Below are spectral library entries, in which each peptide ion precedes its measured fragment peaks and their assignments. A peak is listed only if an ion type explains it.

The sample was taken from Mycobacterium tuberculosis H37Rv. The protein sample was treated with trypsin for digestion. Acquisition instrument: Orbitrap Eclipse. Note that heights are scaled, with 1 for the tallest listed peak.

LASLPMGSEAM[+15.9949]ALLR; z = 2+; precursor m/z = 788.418
```
175.12 | 0.16 y1
185.13 | 0.18 b2
244.17 | 0.31 a3
254.15 | 0.39 b3-H2O
272.16 | 0.33 b3
288.20 | 0.18 y2
596.30 | 0.58 y11(2+)
899.50 | 0.14 y9-CH4SO
963.49 | 0.25 y9
1094.53 | 0.12 y10
1127.59 | 0.56 y11-CH4SO
1191.59 | 1.00 y11
```
Match confidence: very high, 98%